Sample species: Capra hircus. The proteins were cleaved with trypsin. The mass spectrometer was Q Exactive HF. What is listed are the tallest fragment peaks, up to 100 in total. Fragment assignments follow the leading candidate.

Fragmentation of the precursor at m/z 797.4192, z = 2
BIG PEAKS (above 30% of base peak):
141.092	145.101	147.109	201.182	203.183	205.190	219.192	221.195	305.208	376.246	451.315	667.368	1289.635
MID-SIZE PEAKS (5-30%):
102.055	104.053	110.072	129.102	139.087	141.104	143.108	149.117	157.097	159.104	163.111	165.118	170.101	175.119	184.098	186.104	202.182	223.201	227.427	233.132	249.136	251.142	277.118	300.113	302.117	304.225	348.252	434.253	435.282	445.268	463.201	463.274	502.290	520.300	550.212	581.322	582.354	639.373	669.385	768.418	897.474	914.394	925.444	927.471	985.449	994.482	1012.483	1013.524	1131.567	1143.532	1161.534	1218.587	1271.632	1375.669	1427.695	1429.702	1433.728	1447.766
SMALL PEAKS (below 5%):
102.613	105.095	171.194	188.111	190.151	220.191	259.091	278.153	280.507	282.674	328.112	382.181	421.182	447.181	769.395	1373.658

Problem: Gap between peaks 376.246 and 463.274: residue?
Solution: Observed difference: 87.028. Matching residue: serine (S). Residue mass: 87.032.

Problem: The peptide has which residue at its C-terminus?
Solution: Lysine (K).

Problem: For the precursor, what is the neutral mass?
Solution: Result 1592.824 Da; calc: (m/z − 1.00728) × 2.

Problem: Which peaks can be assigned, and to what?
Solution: 451.32 y1 +K[iTRAQ8plex], 582.35 y2 +M, 669.39 y3 +S, 927.47 y5 +EE, 1131.57 y7 +GF, 1218.59 y8 +S, 376.25 b1 +[iTRAQ8plex]-A, 463.27 b2 +S, 520.30 b3 +G, 667.37 b4 +F, 925.44 b6 +EE, 1012.48 b7 +S, 1143.53 b8 +M, 445.27 b2-H2O, 502.29 b3-H2O, 994.48 b7-H2O, 348.25 a1, 435.28 a2, 639.37 a4, 102.06 Imm-E, 104.05 Imm-M, 305.21 cleaved tag

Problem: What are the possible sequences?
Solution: [iTRAQ8plex]-ASGFEESMK[iTRAQ8plex]
Certainty: 99%

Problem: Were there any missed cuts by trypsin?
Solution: No site was missed.

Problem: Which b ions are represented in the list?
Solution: b1, b2, b3, b4, b6, b7 and b8.

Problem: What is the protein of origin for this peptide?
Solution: Pre-mRNA-processing-splicing factor 8 (A0A8C2RQZ4), residues 1506 to 1514 (other genes whose proteins hold it: 2).